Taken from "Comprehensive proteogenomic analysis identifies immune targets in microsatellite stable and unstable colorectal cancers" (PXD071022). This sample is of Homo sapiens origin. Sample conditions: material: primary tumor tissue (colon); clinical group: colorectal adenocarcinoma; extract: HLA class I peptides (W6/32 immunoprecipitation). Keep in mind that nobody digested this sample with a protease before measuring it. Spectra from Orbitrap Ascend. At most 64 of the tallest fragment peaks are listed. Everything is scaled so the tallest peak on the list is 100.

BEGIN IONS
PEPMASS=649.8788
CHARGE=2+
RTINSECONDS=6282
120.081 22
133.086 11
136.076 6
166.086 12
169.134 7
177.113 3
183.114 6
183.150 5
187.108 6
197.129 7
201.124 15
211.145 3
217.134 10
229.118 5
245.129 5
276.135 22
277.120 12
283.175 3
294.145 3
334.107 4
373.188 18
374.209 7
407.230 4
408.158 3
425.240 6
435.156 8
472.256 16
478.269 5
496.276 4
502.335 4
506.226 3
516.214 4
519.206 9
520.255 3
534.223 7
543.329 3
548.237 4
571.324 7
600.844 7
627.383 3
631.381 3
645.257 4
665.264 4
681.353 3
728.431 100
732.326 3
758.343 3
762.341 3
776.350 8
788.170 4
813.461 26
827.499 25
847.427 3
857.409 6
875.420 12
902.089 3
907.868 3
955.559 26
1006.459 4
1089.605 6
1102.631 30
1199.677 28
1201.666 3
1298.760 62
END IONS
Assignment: VPFQVPEILRT - secure
Mods: none; Precursor mass error: +2.8 ppm; Cleavages seen: 7 of 10; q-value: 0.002; Source protein: ATP-dependent RNA helicase DHX30 (DHX30, Q7L2E3); Position in protein: 804-814; Organism: Homo sapiens; Precursor neutral mass: 1297.743 Da
Peak labels: 120.081 Imm-F | 169.134 a2 | 197.129 b2 | 217.134 internal PF-CO | 245.129 internal PF | 276.135 internal FQ | 373.188 internal PFQ | 472.256 b4 | 502.335 y4 | 543.329 a5 | 571.324 b5 | 631.381 y5 | 728.431 y6 | 827.499 y7 | 955.559 y8 | 1102.631 y9 | 1199.677 y10